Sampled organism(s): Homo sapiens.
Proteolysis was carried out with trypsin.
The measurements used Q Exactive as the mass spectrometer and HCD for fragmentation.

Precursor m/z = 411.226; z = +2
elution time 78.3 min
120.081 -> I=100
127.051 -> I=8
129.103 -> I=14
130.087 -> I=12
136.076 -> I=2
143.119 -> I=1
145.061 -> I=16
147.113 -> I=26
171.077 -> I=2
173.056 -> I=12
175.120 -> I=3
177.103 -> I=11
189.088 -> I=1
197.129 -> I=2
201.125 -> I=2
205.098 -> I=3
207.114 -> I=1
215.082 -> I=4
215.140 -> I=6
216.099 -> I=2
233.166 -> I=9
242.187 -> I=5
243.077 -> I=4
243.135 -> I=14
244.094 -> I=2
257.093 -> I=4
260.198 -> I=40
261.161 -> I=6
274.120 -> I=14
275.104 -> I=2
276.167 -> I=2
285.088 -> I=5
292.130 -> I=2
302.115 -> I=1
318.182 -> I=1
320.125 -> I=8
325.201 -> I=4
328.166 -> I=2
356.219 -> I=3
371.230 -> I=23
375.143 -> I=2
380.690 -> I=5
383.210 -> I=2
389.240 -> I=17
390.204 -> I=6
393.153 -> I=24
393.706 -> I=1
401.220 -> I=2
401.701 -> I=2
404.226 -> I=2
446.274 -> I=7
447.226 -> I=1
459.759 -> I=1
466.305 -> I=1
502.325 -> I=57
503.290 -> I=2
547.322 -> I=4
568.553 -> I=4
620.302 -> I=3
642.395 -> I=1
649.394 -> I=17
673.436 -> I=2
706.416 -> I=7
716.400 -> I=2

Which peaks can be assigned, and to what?
120.081: F immonium, 502.325: y(4), 260.198: y(2), 147.113: y(1), 371.230: y(3)-H2O, 649.394: y(5), 389.240: y(3), 145.061: a(2), 243.135: LE internal, 129.103: y(1)-H2O, 130.087: y(1)-NH3, 173.056: b(2), 177.103: GF-CO internal, 233.166: FL-CO internal, 320.125: b(3), 706.416: y(6), 390.204: FLE internal, 261.161: FL internal, 215.140: LE-CO internal, 242.187: y(2)-H2O, 325.201: y(5)(2+), 205.098: GF internal, 356.219: LEL internal, 292.130: a(3), 503.290: FLEL internal, 318.182: GFL internal, 447.226: GFLE internal, 302.115: b(3)-H2O

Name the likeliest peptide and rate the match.
1. DGFLELK - high, 99%

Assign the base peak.
m/z 120.081 is labelled F immonium, which refers to the immonium ion of phenylalanine.

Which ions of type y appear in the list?
y1, y2, y3, y4, y5 and y6.

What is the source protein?
T-cell surface protein tactile (CD96, P40200), residues 328 to 334.

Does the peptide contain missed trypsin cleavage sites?
Zero missed sites.